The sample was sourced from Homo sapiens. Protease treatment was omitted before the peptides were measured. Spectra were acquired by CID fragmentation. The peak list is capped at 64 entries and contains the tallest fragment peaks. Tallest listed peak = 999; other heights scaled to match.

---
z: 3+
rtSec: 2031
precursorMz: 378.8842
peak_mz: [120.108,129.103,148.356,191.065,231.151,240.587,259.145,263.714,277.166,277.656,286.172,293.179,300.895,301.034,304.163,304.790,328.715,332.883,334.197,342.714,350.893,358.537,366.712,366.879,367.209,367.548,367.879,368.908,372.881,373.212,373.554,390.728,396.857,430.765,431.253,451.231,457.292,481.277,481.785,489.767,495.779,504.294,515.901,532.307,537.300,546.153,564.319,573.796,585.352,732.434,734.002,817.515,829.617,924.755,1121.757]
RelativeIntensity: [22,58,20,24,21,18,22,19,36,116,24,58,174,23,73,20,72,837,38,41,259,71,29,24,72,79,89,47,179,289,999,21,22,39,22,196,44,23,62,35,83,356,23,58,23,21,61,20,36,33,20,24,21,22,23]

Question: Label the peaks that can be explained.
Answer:
304.163	y2
451.231	y3
564.319	y4
481.785	y7 2+
532.307	y8 2+
457.292	b4
286.172	b5 2+
342.714	b6 2+
277.166	b5-H2O 2+
277.656	b5-NH3 2+
334.197	b6-NH3 2+
372.881	precursor-H2O 3+
373.212	precursor-NH3 3+

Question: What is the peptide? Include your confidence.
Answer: ATRKNLFER
How sure: almost certain

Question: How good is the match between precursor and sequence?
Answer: A theoretical m/z of 378.8841 puts the error at +0.2 ppm.

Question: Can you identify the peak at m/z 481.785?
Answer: You are looking at y7 2+ at m/z 481.785, which corresponds to the last 7 residues (RKNLFER), charge 2+.

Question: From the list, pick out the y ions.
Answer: y2, y3, y4, y7 and y8.

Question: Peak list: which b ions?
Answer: b4, b5 and b6.